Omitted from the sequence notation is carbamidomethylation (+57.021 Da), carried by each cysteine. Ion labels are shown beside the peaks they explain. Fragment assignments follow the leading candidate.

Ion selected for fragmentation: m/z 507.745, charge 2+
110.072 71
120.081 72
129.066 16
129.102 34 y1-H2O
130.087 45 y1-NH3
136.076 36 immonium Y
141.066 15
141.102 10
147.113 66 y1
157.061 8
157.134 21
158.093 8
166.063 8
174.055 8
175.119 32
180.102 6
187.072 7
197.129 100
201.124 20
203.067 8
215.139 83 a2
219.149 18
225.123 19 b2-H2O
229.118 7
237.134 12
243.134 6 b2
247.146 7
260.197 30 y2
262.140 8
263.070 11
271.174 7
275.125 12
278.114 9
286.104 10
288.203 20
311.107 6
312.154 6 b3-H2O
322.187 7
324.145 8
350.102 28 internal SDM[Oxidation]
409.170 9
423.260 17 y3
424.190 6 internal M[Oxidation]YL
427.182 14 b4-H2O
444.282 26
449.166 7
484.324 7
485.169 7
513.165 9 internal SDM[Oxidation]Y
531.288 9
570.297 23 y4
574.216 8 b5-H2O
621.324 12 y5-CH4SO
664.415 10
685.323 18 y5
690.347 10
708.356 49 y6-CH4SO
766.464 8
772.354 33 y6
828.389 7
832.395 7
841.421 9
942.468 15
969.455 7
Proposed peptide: ELSDM[Oxidation]YLK
Estimated probability: 55%
Other contenders: EISDM[Oxidation]YLK (prob. 40%)
These differ only by I and L, which have the same mass.
Measured neutral mass: 1013.475 Da

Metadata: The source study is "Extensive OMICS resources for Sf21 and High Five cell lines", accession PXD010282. Species listed for the study: Spodoptera frugiperda and Trichoplusia ni. Sample details: strain: Sf21; material: cells; extract: tryptic peptides, high pH reversed-phase prefractionated; method: MaxQuant Andromeda peak list, HCD FTMS. The proteins underwent trypsin digestion. Fragments with a clear isotope pattern were recalculated as singly charged ions.